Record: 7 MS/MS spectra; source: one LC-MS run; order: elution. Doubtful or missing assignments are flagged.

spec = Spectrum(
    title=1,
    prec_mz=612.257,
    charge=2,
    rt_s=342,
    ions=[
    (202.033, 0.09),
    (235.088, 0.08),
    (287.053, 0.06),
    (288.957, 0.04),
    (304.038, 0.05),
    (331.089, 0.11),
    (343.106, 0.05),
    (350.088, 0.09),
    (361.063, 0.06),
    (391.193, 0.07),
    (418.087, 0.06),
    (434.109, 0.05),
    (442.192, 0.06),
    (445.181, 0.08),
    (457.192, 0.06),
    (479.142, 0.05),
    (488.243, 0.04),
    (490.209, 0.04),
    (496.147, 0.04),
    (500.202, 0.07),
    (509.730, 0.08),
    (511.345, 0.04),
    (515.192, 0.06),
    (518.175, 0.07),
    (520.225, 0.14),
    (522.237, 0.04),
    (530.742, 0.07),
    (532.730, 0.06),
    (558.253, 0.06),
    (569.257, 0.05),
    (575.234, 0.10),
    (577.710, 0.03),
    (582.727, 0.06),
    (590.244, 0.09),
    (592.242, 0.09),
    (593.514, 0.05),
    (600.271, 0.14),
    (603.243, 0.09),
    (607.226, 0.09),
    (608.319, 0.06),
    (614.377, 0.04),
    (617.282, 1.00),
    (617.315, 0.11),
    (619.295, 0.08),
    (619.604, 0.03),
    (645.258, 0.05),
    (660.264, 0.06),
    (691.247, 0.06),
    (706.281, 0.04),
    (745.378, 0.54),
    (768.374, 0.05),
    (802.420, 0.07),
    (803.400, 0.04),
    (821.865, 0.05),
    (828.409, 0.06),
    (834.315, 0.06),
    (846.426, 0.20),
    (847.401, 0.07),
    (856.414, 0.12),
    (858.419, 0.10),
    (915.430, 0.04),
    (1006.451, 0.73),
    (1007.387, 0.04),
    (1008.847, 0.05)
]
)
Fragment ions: 391.193 y3; 520.225 y4; 617.282 y5; 745.378 y6; 846.426 y7; 1006.451 y8; 479.142 b3; 607.226 b4; 828.409 y7-H2O; 350.088 a2; 603.243 prec-H2O++
Candidates:
1) (cam)-C(cam)C(cam)TKPESER (90%)

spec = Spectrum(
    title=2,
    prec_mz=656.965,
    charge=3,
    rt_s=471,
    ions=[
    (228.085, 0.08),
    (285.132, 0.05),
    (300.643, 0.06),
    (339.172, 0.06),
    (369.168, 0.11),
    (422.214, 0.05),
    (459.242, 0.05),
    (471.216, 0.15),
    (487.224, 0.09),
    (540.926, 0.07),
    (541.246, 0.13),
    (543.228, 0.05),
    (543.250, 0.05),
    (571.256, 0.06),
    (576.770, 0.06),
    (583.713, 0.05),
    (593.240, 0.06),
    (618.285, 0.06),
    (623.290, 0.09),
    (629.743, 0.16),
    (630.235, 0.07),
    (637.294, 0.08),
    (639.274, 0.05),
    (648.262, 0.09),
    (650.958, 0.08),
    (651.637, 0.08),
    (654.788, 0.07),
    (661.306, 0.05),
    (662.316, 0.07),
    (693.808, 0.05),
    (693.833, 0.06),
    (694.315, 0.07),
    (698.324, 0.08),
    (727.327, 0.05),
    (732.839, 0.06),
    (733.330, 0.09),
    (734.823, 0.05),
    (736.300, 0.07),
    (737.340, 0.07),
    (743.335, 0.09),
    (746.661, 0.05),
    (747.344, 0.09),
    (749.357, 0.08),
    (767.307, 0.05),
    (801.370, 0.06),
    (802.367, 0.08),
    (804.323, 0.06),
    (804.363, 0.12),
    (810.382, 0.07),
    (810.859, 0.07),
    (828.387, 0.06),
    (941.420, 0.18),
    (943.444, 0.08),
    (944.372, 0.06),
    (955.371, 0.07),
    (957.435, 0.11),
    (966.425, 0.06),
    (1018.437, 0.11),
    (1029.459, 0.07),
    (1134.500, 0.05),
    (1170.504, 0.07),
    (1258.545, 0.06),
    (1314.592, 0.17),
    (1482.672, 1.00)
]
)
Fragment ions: 747.344 y6; 941.420 y7; 471.216 y7++; 1314.592 y12; 1482.672 y14; 810.382 y15++; 623.290 y17+++; 487.224 b4; 957.435 b10; 576.770 y10-H2O++; 732.839 y14-H2O++; 733.330 y14-NH3++; 801.370 y15-H2O++; 637.294 b6-H2O; 694.315 b7-H2O; 743.335 b15-H2O++; 650.958 prec-H2O+++
Candidates:
1) TTFHPAGSSAAH(cam)SGHYQR (25%)
2) TTFHPAGSSAAHSGH(cam)YQR (15%)
3) something else (60%)
The peaks do not settle the modification site.

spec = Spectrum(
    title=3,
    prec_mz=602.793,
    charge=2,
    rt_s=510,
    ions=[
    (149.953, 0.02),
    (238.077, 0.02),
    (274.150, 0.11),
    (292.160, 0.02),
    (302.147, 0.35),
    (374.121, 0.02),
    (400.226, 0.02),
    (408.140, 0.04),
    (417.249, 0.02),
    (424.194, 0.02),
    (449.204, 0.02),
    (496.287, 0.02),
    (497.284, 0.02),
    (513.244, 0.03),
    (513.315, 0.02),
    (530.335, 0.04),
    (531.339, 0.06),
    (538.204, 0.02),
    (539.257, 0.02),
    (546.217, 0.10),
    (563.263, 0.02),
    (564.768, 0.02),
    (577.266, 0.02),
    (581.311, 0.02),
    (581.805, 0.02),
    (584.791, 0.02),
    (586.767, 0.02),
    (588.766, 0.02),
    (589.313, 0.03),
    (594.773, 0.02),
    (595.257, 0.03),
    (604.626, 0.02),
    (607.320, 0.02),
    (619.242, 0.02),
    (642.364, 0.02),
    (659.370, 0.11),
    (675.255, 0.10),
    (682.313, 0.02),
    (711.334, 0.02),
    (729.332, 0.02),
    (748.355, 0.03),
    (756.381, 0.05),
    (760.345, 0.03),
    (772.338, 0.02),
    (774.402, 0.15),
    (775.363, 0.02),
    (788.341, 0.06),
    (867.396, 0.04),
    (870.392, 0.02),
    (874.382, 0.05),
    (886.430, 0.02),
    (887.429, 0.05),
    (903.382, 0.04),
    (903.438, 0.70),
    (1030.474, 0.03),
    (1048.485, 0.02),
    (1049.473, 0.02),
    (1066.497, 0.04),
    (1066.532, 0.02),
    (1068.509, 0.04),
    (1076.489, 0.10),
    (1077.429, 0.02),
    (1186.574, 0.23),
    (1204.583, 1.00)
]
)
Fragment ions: 756.381 y7; 903.438 y8; 563.263 b4; 1030.474 b9; 400.226 y4-H2O; 1204.583 prec
Candidates:
1) LM(cam)FNSHGSVR (30%)
2) (cam)-LMFNSHGSVR (5%)
3) something else (65%)
The peaks do not settle the modification site.

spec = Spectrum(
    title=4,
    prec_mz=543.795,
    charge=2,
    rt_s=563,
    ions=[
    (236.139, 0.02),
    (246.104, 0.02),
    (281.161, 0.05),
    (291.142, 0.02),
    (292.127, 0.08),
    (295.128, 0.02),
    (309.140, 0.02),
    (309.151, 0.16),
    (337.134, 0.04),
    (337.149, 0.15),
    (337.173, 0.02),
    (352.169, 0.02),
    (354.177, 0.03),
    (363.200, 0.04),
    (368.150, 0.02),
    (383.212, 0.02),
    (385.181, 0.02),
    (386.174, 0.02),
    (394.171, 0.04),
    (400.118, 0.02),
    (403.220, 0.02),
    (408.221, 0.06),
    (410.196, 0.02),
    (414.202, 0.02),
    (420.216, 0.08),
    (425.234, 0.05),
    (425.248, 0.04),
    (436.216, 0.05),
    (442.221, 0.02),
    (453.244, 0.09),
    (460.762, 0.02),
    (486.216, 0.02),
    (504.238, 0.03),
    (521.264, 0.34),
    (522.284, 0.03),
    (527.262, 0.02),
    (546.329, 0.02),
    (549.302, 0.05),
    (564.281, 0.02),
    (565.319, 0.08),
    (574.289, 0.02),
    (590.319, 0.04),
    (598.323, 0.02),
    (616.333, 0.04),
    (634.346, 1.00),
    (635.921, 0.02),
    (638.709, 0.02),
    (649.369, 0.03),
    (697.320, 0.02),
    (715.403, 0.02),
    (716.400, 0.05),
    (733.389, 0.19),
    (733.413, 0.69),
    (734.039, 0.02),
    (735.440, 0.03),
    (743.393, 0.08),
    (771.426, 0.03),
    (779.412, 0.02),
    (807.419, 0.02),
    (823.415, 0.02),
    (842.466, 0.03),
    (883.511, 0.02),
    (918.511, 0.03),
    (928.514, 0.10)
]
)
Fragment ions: none
Candidates: none found

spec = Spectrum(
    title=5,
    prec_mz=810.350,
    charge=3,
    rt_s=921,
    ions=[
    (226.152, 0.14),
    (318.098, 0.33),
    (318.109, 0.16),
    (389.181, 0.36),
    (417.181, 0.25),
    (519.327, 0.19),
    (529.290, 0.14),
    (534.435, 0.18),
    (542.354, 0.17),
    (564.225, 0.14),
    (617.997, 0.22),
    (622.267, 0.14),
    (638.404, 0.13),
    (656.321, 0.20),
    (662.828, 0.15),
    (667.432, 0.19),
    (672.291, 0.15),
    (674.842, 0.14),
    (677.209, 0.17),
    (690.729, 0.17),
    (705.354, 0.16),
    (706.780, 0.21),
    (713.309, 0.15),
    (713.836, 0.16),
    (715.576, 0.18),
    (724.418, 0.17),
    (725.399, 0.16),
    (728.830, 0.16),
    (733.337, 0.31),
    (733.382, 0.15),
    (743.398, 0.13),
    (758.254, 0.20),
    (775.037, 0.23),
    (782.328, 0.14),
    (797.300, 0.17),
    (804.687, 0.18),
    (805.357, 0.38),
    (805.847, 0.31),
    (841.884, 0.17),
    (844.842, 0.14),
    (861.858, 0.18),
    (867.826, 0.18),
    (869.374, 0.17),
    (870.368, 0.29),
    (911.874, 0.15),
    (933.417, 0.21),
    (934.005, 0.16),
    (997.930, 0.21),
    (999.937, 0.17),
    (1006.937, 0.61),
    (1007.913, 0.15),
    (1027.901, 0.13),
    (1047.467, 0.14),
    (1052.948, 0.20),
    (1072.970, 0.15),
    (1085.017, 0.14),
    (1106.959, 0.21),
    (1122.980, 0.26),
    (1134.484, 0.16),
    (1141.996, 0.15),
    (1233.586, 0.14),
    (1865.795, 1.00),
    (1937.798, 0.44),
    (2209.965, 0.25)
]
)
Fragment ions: 1047.467 y23++; 389.181 b9++; 1937.798 b22; 706.780 b16-NH3++
Candidates:
1) AGGFSGGRSSC(cam)GSGFGSGYGGSLGGSR selected as M+3 (55%)
2) something else (45%)

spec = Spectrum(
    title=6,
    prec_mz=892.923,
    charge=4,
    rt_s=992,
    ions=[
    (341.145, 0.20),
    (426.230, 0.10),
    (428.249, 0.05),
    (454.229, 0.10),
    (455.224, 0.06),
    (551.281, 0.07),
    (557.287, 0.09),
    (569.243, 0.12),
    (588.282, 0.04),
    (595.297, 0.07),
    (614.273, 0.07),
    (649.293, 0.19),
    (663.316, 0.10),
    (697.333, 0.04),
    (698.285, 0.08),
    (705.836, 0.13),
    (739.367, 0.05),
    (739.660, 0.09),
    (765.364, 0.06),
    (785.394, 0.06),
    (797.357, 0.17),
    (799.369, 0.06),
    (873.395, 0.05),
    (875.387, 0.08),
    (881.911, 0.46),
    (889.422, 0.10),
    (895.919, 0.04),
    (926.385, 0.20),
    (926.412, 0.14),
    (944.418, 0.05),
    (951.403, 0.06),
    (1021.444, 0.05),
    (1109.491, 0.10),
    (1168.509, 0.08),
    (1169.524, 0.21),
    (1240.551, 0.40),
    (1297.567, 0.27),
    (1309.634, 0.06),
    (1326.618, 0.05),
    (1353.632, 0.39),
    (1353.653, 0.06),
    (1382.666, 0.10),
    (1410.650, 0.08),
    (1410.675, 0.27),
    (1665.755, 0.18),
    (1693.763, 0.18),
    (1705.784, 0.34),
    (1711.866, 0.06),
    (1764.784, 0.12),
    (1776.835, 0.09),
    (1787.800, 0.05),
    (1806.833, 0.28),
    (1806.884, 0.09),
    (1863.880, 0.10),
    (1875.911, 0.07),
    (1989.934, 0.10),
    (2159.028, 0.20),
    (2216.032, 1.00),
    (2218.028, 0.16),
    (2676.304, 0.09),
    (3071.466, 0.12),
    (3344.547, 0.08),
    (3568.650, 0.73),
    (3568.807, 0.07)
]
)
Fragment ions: 1021.444 y8; 1168.509 y9; 1665.755 y14; 881.911 y15++; 588.282 y15+++; 1875.911 y16; 1989.934 y17; 2216.032 y19; 739.367 y19+++; 3071.466 y27; 3344.547 y29; 569.243 b5; 698.285 b6; 797.357 b7; 926.412 b8; 1169.524 b10; 1240.551 b11; 1353.653 b12; 1693.763 b15; 1806.884 b16; 873.395 y15-NH3++; 3568.650 prec; 341.145 PEN internal; 428.249 KDAI internal; 454.229 IPEN internal; 551.281 PENLP internal
Candidates:
1) SHC(cam)IAEVEKDAIPENLPPLTADFAE(cam)DKDVC(cam)K (15%)
2) SHC(cam)IAEVEKDAIPENLPPLTADFAEDK(cam)DVC(cam)K (15%)
3) SHC(cam)IAEVEKDAIPENLPPLTADFAED(cam)KDVC(cam)K (15%)
4) SHC(cam)IAEVEKDAIPENLPPLTADFAEDKD(cam)VC(cam)K (15%)
5) something else (40%)
The peaks do not settle the modification site.

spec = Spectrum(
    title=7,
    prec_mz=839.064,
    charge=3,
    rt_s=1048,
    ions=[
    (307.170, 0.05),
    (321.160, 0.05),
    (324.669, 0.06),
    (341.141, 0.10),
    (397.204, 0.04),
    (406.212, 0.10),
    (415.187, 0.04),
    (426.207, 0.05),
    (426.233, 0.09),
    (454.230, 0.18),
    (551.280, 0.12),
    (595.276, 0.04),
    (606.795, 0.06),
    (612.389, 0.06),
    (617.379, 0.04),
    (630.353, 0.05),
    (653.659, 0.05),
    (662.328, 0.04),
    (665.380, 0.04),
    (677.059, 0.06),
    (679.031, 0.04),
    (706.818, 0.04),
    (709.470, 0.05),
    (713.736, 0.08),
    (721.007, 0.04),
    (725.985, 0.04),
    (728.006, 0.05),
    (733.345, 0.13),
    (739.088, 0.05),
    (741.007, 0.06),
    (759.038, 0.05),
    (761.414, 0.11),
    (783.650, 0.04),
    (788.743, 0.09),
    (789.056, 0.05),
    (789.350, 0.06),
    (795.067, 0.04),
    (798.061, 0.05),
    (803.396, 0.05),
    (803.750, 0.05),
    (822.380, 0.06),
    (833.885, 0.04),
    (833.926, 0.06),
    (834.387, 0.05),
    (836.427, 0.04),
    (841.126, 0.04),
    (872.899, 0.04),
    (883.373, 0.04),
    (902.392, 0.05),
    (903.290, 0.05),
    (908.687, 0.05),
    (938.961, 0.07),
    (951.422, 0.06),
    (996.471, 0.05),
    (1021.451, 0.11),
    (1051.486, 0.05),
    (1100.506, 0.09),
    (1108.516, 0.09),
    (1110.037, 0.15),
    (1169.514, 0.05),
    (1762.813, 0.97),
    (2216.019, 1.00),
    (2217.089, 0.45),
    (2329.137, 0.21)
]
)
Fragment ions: 406.212 y3; 1021.451 y8; 1762.813 y15; 2216.019 y19; 1108.516 y19++; 2329.137 y20; 397.204 b4; 872.899 y15-H2O++; 1051.486 y18-NH3++; 341.141 PEN internal; 551.280 PENLP internal
Candidates:
1) DAIPENLPPLTADFAE(cam)DKDVC(cam)K (10%)
2) DAIPENLPPLTADFAEDK(cam)DVC(cam)K (10%)
3) DAIPENLPPLTADFAED(cam)KDVC(cam)K (10%)
4) DAIPENLPPLTADFAEDKD(cam)VC(cam)K (10%)
5) something else (60%)
The peaks do not settle the modification site.

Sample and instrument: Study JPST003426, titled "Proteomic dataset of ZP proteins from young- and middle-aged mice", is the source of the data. The specimen is from Mus musculus. Zona pellucida isolated from MII oocytes. Experimental condition: material: zona pellucida from MII oocytes. The peptides result from digestion with trypsin.